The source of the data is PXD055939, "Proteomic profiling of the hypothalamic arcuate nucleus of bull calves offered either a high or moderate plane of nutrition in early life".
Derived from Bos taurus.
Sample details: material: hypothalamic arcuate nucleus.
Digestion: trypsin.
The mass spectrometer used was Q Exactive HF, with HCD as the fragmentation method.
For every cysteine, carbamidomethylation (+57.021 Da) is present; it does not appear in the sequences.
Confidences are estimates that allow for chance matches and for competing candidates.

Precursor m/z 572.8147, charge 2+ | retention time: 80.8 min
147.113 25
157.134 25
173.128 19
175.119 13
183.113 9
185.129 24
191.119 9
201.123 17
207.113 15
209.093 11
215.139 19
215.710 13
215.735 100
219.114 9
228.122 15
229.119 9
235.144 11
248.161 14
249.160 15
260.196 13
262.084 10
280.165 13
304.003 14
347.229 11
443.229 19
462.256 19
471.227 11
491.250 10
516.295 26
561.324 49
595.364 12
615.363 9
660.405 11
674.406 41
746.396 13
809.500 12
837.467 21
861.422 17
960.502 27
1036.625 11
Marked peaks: 147.11 is y1 | 209.09 is b2 | 248.16 is y2 | 280.17 is a3 | 347.23 is y3 | 443.23 is a4 | 462.26 is y4 | 471.23 is b4 | 491.25 is YIVD internal | 561.32 is y5 | 674.41 is y6 | 837.47 is y7
Matches: {"(-17.03)-QPVYIVDVTK": "99%"}
Modified residues: cyclisation to pyroglutamate on the N-terminus; Precursor error: -2.4 ppm; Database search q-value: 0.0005; Neutral mass: 1143.615 Da; Order not fixed by the main ion series: Q1-P2